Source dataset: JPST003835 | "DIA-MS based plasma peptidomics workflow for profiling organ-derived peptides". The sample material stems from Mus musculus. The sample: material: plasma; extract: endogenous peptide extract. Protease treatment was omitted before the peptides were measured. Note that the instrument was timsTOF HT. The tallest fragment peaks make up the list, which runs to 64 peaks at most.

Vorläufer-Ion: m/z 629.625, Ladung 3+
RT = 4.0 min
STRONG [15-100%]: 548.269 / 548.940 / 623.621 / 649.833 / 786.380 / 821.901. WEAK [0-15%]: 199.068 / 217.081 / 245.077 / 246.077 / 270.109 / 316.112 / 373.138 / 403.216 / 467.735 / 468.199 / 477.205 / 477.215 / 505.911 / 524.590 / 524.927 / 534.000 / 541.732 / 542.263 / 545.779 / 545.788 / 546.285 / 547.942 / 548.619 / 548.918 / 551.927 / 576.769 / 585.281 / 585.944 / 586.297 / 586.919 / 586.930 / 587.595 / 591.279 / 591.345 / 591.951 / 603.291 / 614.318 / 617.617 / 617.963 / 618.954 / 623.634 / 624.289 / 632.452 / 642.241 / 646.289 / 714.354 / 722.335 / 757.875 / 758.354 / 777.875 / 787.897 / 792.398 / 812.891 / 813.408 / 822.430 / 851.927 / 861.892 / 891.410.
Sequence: DEAGSEAHREGETRNTK
Estimated confidence: very strong, 99%
PTMs: none; Formula: C73H119N27O32; Monoisotopic mass: 1885.8514 Da; Share of listed intensity explained: 64%; Bonds covered: 9 of 16
Assigned peaks:
  217.081 a2
  245.077 b2
  316.112 b3
  373.138 b4
  403.216 y7 2+
  467.735 y8 2+
  468.199 b9-H2O 2+
  477.205 b9 2+
  524.590 y14 3+
  524.927 y14 3+ iso1
  541.732 b10 2+
  545.788 y9 2+
  548.269 y15 3+
  614.318 y10 2+
  623.621 p-H2O 3+
  642.241 b7-H2O
  649.833 y11 2+
  714.354 y12 2+
  757.875 y13 2+
  777.875 y14-NH3 2+
  786.380 y14 2+
  812.891 y15-H2O 2+
  821.901 y15 2+